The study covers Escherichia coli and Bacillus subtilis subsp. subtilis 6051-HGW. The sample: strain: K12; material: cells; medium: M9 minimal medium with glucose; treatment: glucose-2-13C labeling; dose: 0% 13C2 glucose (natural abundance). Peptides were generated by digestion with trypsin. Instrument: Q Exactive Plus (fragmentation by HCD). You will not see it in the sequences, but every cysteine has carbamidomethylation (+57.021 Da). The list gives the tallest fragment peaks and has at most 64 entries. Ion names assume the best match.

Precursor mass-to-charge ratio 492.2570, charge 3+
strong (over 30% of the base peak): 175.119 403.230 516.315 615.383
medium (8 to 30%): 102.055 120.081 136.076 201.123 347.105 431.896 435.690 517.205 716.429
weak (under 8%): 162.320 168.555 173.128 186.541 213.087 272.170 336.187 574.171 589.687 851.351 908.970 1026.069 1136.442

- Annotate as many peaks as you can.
  imm E = 102.055, int TV-CO = 173.128, y1 = 175.119, int TV = 201.123, b3 = 347.105, y3 = 403.230, y4 = 516.315, b5 = 517.205, y5 = 615.383, y6 = 716.429

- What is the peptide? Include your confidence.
  CADLGLETVIVER
Probability: 0.99

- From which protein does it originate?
  Dihydrolipoyl dehydrogenase (lpdA, P0A9P2, Escherichia coli), residues 25 to 37.

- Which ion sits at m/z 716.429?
  m/z 716.429 is y6: the last 6 residues (TVIVER), charge 1+.

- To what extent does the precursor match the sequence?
  Theory gives m/z 492.2572; the error is then -0.4 ppm.